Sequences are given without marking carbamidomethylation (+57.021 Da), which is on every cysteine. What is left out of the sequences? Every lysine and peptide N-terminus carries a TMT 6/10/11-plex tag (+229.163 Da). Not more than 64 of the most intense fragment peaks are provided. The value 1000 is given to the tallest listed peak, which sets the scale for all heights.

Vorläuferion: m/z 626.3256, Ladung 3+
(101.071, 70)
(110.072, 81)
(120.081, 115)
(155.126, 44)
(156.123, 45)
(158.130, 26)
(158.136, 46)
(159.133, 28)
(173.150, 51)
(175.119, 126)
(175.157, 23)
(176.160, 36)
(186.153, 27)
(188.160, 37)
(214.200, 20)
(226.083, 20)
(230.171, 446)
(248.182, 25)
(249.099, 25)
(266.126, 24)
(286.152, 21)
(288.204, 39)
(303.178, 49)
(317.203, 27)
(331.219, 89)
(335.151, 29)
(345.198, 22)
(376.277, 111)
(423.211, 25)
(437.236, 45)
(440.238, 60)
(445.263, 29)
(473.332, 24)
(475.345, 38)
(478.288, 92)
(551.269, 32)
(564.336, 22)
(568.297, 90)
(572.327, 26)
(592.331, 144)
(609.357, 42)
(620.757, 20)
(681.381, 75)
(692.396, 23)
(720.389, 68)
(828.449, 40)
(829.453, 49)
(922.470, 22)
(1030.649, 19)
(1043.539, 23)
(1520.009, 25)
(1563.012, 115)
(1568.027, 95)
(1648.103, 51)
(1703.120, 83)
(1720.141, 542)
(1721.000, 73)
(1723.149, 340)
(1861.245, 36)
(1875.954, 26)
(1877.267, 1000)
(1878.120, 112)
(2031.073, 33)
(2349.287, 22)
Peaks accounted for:
ion	m/z
immonium Q	101.071
immonium H	110.072
immonium F	120.081
y1	175.119
whole tag	230.171
y2-NH3	286.152
y2	303.178
b1	331.219
y3-NH3	423.211
y3	440.238
b2	478.288
y4-NH3	551.269
a3	564.336
y4	568.297
b3	592.331
y5	681.381
a4	692.396
b4	720.389
y6	828.449
y8	1043.539
Candidates:
#1 TFNQNSQFIQHQR	0.99
Theoretical neutral mass: 1875.9543 Da
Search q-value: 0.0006
Protein: Zinc finger protein 829 (ZNF829, Q3KNS6)
Position in protein: 164-176
Organism: Homo sapiens
Neutral mass: 1875.955 Da
Order taken from the database: S6-Q7

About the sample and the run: The material is from Homo sapiens. The sample: strain: iPSC line with NKX2-1 GFP and SFTPC tdTomato reporters; material: iPSC-derived alveolar epithelial type 2 cells; genotype: doxycycline-inducible KRAS G12D in AAVS1; extract: whole proteome; tmt mix: doxycycline vs vehicle. The peptides come from proteins digested with trypsin. The experiment used Q Exactive HF-X as its mass spectrometer. The software merged each recognised isotope cluster into one peak at charge 1.